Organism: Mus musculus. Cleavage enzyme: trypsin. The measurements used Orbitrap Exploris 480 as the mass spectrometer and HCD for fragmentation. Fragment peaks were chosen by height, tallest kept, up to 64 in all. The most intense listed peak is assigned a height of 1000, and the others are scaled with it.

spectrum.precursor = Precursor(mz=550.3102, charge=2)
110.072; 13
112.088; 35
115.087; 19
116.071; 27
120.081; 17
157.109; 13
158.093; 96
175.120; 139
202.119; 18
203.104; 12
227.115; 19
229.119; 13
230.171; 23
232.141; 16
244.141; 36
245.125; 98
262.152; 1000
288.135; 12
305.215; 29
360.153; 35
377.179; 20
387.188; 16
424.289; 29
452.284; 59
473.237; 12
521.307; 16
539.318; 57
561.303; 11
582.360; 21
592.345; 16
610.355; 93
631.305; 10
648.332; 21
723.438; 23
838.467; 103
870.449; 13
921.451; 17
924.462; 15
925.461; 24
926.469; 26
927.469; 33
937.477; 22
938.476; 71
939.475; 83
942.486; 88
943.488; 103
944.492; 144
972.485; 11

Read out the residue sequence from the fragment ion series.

The precursor ion at m/z 550.3102 carries charge 2+, so its neutral mass is 1098.606 Da.

y series | from C-terminus | start H2O + H+ (19.018):
y1 175.120: +156.102 = R
y2 262.152: +87.032 = S
y3 377.179: +115.027 = D
y5 561.303: +184.124 = maybe A + L/I; order not shown
y6 648.332: +87.029 = S
From the last y ion to the intact peptide (MH+): 451.28 = F with the terminal +304.21

b ladder, starting at 1.007 for a proton, read from the N-terminus:
b1 452.284: +451.277 = F with the terminal +304.21
b2 539.318: +87.034 = S
b3 610.355: +71.037 = A
b4 723.438: +113.083 = L/I
b5 838.467: +115.029 = D
Going from the last b ion to the whole peptide (MH+ minus water): 243.14 = maybe R + S; order not shown

Match: (tmtpro)-FSALDSR, calculated mass 1098.599 Da. Caveat: nothing in these steps tells L from I.

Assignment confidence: very high
Fragment annotation:
- y1, 175.120
- y2, 262.152
- y3, 377.179
- y5, 561.303
- y6, 648.332
- b1, 452.284
- b2, 539.318
- b3, 610.355
- b4, 723.438
- b5, 838.467
- y1-H2O, 157.109
- y1-NH3, 158.093
- y2-H2O, 244.141
- y2-NH3, 245.125
- y3-NH3, 360.153
- y4-NH3, 473.237
- y6-NH3, 631.305
- b2-H2O, 521.307
- b3-H2O, 592.345
- a1, 424.289
- a3, 582.360
- LD internal, 229.119
- SALD internal, 387.188
- imm(R-NH3), 112.088
- imm(F), 120.081
- whole tag, 305.215